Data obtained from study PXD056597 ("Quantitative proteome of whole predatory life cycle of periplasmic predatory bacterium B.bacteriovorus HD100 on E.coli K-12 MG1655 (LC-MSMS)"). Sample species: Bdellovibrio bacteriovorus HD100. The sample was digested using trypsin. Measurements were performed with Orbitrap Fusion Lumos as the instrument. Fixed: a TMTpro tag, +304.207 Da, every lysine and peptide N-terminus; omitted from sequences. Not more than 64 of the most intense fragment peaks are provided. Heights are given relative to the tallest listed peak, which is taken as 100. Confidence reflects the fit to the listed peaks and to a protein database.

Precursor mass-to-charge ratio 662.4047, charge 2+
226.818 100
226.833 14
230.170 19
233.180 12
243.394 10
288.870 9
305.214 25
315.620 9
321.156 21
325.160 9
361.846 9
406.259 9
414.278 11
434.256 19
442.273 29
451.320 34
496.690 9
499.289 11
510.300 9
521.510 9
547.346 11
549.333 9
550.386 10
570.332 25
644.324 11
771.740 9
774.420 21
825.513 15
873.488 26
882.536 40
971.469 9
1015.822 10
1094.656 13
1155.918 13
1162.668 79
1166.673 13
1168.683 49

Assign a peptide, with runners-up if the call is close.
HGAGFVK (confidence 0.98)

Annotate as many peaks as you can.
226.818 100 unassigned
226.833 14 unassigned
230.170 19 unassigned
233.180 12 unassigned
243.394 10 unassigned
288.870 9 unassigned
305.214 25 tag ion
315.620 9 unassigned
321.156 21 unassigned
325.160 9 unassigned
361.846 9 unassigned
406.259 9 unassigned
414.278 11 a1
434.256 19 unassigned
442.273 29 b1
451.320 34 y1
496.690 9 unassigned
499.289 11 b2
510.300 9 unassigned
521.510 9 unassigned
547.346 11 unassigned
549.333 9 unassigned
550.386 10 y2
570.332 25 b3
644.324 11 unassigned
771.740 9 unassigned
774.420 21 b5
825.513 15 y5
873.488 26 b6
882.536 40 y6
971.469 9 unassigned
1015.822 10 unassigned
1094.656 13 unassigned
1155.918 13 unassigned
1162.668 79 unassigned
1166.673 13 unassigned
1168.683 49 unassigned